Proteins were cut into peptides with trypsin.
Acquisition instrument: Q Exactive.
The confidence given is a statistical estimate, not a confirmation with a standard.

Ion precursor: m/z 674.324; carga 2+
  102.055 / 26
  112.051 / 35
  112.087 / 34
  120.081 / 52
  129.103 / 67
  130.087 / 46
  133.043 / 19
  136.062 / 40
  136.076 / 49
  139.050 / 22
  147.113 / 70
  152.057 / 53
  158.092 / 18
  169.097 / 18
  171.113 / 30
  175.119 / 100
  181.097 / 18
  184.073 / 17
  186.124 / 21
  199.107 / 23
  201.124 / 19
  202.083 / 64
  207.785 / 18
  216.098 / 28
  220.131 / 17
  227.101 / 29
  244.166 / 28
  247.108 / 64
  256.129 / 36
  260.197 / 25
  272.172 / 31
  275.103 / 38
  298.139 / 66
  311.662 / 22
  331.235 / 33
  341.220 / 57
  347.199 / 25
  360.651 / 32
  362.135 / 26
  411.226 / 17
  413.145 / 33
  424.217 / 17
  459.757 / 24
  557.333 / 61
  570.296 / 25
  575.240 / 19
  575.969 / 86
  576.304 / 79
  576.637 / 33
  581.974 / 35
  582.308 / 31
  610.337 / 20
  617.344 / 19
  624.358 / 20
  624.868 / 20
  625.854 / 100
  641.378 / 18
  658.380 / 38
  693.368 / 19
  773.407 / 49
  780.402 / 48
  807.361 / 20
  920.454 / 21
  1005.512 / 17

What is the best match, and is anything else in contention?
(pyro)-QYSNVDTPEALK [99%]

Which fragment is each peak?
imm E = 102.055, y1-H2O = 129.103, y1-NH3 = 130.087, imm Y = 136.076, y1 = 147.113, a2 = 247.108, y2 = 260.197, b2 = 275.103, int PEA = 298.139, y3 = 331.235, b3 = 362.135, int PEAL = 411.226, y5 = 557.333, b5 = 575.240, y6 = 658.380, y7 = 773.407

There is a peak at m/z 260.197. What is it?
The peak at m/z 260.197 is assigned to y2, which represents the last 2 residues (LK), charge 1+.

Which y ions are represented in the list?
y1, y2, y3, y5, y6 and y7.